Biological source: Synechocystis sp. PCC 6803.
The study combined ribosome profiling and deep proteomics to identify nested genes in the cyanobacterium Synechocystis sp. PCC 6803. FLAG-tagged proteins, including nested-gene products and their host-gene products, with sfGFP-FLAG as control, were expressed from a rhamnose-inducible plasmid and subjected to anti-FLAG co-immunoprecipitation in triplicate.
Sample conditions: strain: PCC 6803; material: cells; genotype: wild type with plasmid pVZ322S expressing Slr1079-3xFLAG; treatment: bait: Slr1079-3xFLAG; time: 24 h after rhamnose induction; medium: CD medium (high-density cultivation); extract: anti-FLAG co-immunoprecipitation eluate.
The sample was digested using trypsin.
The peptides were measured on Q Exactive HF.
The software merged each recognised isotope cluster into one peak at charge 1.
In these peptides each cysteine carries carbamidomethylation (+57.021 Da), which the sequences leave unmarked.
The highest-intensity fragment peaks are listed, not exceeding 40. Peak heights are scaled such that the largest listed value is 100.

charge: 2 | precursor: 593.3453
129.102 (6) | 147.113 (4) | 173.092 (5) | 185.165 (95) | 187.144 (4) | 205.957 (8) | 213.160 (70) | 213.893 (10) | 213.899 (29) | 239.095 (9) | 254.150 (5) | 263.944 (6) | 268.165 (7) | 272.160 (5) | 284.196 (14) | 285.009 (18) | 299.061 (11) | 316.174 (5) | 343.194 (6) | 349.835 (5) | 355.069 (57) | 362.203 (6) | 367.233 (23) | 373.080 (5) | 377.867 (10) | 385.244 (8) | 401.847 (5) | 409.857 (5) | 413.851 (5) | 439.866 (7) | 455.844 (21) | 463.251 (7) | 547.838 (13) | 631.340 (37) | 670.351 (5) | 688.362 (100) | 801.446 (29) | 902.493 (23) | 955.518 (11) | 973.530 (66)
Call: IVATIGPATQSK (99%)
Modifications: none
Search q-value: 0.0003
Protein: Pyruvate kinase 2 (pyk2, P73534)
Measured neutral mass: 1184.676 Da
Order taken from the database: I1-V2, P7-A8, Q10-S11
Assignments: 688.36 y7, 185.17 a2, 213.16 b2, 973.53 y10, 631.34 y6, 801.45 y8, 367.23 b4-H2O, 902.49 y9, 284.20 b3, 955.52 y10-H2O, 385.24 b4, 463.25 y4, 268.17 int(IGP), 129.10 y1-H2O, 362.20 y3, 670.35 y7-H2O, 254.15 int(VAT-H2O), 173.09 int(AT), 272.16 int(VAT), 316.17 y6²⁺, 147.11 y1